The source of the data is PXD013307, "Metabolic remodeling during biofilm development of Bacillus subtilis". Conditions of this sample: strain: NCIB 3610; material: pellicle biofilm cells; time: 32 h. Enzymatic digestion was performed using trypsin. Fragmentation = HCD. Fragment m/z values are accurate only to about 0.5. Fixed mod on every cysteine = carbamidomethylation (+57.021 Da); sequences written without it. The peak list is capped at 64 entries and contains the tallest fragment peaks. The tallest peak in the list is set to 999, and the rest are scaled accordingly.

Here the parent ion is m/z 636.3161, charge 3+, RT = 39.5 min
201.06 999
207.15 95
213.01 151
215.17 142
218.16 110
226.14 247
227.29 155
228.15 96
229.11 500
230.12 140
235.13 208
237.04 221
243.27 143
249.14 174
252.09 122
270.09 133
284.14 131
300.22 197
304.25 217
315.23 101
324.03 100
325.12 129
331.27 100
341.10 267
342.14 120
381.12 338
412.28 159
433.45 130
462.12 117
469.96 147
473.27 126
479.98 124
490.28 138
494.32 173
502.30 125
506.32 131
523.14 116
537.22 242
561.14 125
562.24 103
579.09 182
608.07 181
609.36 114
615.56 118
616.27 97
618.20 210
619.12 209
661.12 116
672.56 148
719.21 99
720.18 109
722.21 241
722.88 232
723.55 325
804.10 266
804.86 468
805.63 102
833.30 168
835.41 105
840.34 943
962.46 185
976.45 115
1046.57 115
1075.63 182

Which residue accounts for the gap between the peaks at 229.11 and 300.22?
The separation is 71.11, consistent with alanine (A) at residue mass 71.04.

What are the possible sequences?
DLAYTLQVGREPMEER
Confidence in the match: very high, 99%
Lower-ranked matches: none

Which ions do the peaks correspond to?
y2 (304.25); y3 (433.45); y8(2+) (502.30); y12(2+) (722.88); y13(2+) (804.86); y14(2+) (840.34); b2 (229.11); b3 (300.22); a2 (201.06); y11(2+) or b12(2+) (672.56)

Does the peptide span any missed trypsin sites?
Yes, 1; the enzyme did not cut after R10.

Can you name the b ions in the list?
b2 and b3.

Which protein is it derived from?
Polyketide synthase PksL (pksL, Q05470), residues 922 to 937.

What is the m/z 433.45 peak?
m/z 433.45: y3, the last 3 residues (EER), charge 1+.